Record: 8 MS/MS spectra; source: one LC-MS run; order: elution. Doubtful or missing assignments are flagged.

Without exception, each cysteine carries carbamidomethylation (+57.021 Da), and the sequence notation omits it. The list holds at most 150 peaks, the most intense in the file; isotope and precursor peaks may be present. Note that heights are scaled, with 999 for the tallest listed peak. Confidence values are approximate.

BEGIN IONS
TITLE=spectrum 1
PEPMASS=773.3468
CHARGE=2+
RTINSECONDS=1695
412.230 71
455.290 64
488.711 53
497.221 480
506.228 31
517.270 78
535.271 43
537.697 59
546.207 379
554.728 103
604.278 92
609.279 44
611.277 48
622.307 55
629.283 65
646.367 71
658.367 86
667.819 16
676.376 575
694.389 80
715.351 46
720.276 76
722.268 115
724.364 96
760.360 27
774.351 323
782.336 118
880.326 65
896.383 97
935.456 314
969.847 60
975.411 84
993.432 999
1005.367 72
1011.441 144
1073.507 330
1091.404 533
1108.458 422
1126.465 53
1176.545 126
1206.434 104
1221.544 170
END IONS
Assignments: 720.276 y6, 880.326 y7, 1091.404 y9, 546.207 y9^2, 1206.434 y10, 455.290 b4, 535.271 y5-H3PO4, 622.307 y6-H3PO4, 782.336 y7-H3PO4, 896.383 y8-H3PO4, 993.432 y9-H3PO4, 497.221 y9-H3PO4^2, 537.697 y9-NH3^2, 1108.458 y10-H3PO4, 554.728 y10-H3PO4^2, 1221.544 y11-H3PO4, 611.277 y11-H3PO4^2, 667.819 y12-H3PO4^2, 1176.545 b11-H3PO4, 724.364 p-H3PO4^2
First choice: LLIDPNCSGHS[Phospho]PR (98%)
Calculated mass: 1544.6807 Da | From protein: Microprocessor complex subunit DGCR8 (DGCR8, Q8WYQ5)

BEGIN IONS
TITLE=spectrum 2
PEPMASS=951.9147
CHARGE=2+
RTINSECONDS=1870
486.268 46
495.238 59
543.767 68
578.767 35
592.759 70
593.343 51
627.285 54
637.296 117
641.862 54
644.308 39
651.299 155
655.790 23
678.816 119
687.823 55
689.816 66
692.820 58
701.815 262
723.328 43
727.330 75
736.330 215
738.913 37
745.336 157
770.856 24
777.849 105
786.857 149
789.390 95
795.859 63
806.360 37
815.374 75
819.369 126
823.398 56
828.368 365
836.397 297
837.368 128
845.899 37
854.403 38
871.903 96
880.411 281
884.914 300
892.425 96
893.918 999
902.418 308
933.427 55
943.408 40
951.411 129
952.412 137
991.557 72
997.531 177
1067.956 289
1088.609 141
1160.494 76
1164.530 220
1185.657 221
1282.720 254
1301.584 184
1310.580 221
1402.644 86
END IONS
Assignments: 789.390 b7, 933.427 b9, 1164.530 b12, 1301.584 b13, 651.299 b13^2, 1402.644 b14, 701.815 b14^2, 692.820 b14-H2O^2, 736.330 b15-H3PO4^2, 786.857 b16-H3PO4^2, 837.368 b17-H3PO4^2, 943.408 p-NH3^2
First choice: DSRPSFVGSSSGHTS[Phospho]TTL (35%) / DSRPSFVGSSSGHTST[Phospho]TL (30%) / DSRPSFVGSSSGHTSTT[Phospho]L (15%)
The peaks do not settle the modification site.
From protein: C-X-C chemokine receptor type 2 (CXCR2, P25025)

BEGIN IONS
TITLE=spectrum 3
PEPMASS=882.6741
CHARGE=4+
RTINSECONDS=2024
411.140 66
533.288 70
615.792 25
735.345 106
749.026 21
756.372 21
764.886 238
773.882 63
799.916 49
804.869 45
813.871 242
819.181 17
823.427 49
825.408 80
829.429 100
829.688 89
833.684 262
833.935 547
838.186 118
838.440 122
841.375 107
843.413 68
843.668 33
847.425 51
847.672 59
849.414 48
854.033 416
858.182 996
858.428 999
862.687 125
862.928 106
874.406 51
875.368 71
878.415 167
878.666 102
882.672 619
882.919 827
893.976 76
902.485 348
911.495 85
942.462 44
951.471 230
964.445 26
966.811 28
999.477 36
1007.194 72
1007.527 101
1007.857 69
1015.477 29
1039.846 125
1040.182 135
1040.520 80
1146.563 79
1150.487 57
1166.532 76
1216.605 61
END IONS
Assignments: 533.288 y4, 838.440 y13^2, 951.471 y15^2, 1039.846 y26^3, 411.140 b3, 615.792 b10^2, 756.372 b13^2, 813.871 b14^2, 829.429 y13-H2O^2, 902.485 y15-H3PO4^2, 942.462 y15-H2O^2, 764.886 b14-H3PO4^2, 804.869 b14-H2O^2, 858.182 p-H3PO4^4, 878.415 p-NH3^4, 882.672 p^4, 858.428 p-H3PO4^4 M+1, 878.666 p-NH3^4 M+1, 882.919 p^4 M+1, 1040.182 y26^3 M+1, 1040.520 y26^3 M+2
First choice: SRS[Phospho]PITTNHRPSPDPEQRPLRS[Phospho]PLDNMIR (45%) / S[Phospho]RSPITTNHRPSPDPEQRPLRS[Phospho]PLDNMIR (10%)
The peaks do not settle the modification site.

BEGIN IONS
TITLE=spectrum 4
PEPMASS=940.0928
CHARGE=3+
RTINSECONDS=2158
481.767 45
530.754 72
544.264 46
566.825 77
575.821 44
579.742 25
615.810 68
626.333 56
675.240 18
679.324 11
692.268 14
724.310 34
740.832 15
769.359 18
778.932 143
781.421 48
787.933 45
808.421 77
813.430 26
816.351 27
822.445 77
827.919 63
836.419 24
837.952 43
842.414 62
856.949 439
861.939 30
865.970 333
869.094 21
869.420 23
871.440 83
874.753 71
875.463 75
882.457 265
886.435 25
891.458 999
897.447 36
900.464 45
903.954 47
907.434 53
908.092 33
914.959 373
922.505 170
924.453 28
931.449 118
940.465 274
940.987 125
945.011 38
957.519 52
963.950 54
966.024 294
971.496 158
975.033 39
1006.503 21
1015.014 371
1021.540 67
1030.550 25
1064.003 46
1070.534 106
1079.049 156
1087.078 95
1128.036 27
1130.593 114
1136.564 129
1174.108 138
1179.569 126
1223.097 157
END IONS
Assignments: 724.310 y5, 579.742 y8^2, 963.950 y16^2, 1064.003 y18^2, 1128.036 y19^2, 692.268 b7, 626.333 y5-H3PO4, 530.754 y8-H3PO4^2, 615.810 y10-H3PO4^2, 827.919 y14-H3PO4^2, 871.440 y15-H3PO4^2, 914.959 y16-H3PO4^2, 971.496 y17-H3PO4^2, 1015.014 y18-H3PO4^2, 1079.049 y19-H3PO4^2, 1179.569 y21-H3PO4^2, 1223.097 y22-H3PO4^2, 675.240 b7-NH3, 907.434 p-H3PO4^3
First choice: AGM[Oxidation]SSNQSISSPVLDAVPRT[Phospho]PS[Phospho]RER (80%)

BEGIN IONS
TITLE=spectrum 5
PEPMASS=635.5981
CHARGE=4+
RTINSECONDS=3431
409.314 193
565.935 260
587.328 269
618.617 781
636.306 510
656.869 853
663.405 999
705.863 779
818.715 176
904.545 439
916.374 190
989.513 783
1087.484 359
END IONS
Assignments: 1087.484 y9, 705.863 y12^2, 663.405 b6, 904.545 b8, 989.513 y9-H3PO4, 656.869 y12-H3PO4^2
First choice: LPLLPELQPQPLLPQHDS[Phospho]PAKK (60%)

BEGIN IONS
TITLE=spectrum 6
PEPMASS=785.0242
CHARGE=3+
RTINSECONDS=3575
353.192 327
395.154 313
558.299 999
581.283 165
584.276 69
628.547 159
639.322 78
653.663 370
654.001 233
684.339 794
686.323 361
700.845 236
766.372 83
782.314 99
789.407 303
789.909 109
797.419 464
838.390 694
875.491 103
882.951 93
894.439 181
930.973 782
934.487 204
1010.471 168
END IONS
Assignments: 558.299 y5, 782.314 y7, 766.372 y14^2, 838.390 y16^2, 395.154 b4, 684.339 y7-H3PO4, 797.419 y8-H3PO4, 934.487 y9-H3PO4, 789.407 y16-H3PO4^2, 930.973 y18-H3PO4^2, 584.276 internal PWGSGV, 789.909 y16-H3PO4^2 M+1
First choice: [Gln->pyro-Glu]-QDAPPWGSGVELTHLGS[Phospho]PSAQR (90%)
Calculated mass: 2352.0536 Da | From protein: PH and SEC7 domain-containing protein 4 (PSD4, Q8NDX1)

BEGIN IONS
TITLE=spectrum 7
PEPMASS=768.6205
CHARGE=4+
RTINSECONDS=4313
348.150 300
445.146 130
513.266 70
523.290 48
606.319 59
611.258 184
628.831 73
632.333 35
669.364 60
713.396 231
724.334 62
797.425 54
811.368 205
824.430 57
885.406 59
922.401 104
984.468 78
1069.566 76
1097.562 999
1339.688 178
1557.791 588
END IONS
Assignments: 611.258 y5, 724.334 y6, 811.368 y7, 348.150 b3, 1557.791 b13, 713.396 y7-H3PO4, 922.401 y8-NH3, 1069.566 b9-H2O
First choice: FAELPEFRPEEVLPS[Phospho]PTLQSLATS[Phospho]PR (45%) / FAELPEFRPEEVLPS[Phospho]PTLQSLAT[Phospho]SPR (5%)
The peaks do not settle the modification site.

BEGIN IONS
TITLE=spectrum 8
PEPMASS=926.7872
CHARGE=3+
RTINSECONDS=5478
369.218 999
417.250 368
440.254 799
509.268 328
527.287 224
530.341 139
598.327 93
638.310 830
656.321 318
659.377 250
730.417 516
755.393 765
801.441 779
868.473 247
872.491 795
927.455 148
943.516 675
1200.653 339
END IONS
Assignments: 417.250 y4, 530.341 y5, 659.377 y6, 730.417 y7, 801.441 y8, 872.491 y9, 943.516 y10, 1200.653 y13, 369.218 b4, 440.254 b5, 527.287 b6, 656.321 b7, 755.393 b8, 868.473 b9, 509.268 b6-H2O, 638.310 b7-H2O
First choice: [Acetyl]-AAIAASEVLVDS[Phospho]AEEGSLAAAAELAAQK (75%) / [Acetyl]-AAIAASEVLVDSAEEGS[Phospho]LAAAAELAAQK (15%)
The peaks do not settle the modification site.
From protein: Pre-mRNA-splicing factor SYF2 (SYF2, O95926)

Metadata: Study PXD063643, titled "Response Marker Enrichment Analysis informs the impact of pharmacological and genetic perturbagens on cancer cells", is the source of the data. Material from Homo sapiens was analysed. This study builds and validates an enrichment method, Response Marker Enrichment Analysis, for inferring the effects of drugs on cancer cells from proteomics data. In this phosphoproteomics set, three acute myeloid leukaemia cell lines (P31/FUJ, MV4-11, HL-60) were treated with cytarabine for 2, 6 or 24 hours or left as controls, in triplicate, to build compound activity marker signatures. Sample details: strain: P31/FUJ; material: acute myeloid leukaemia cell line cells; health: acute myeloid leukaemia; treatment: cytarabine; dose: 2 µM; time: 24 h; extract: phosphopeptide enrichment (TiO2). Proteolytic enzyme: trypsin. The measurements were made on Q Exactive.